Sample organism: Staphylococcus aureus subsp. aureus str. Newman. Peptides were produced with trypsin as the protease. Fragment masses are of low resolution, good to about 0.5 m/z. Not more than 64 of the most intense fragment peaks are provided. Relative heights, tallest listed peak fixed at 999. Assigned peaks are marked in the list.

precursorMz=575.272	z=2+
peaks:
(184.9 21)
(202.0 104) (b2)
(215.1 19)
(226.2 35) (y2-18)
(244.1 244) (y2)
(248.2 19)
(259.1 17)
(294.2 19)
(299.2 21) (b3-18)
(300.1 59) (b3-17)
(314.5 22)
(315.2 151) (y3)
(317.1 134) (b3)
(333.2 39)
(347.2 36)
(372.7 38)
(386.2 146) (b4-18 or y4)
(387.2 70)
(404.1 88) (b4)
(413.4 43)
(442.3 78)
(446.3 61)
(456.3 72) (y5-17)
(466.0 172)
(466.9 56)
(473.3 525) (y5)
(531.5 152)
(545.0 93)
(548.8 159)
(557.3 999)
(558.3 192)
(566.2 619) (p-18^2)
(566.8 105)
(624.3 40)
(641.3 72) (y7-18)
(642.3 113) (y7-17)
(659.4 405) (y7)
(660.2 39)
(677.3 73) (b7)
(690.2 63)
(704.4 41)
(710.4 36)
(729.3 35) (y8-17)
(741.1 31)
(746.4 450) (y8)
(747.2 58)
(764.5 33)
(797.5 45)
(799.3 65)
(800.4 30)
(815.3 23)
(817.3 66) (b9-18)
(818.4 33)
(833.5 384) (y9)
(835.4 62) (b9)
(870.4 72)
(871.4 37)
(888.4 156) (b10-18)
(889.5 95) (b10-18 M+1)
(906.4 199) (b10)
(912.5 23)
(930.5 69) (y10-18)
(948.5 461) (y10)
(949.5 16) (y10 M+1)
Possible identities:
- SNDSSSVSAAPK	firm, 99%
Chemical formula: C45H76N14O21 | Cleavages seen: 7 of 11 | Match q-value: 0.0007 | Species: Staphylococcus aureus | Order not fixed by the main ion series: S1-N2, S6-V7, S8-A9, P11-K12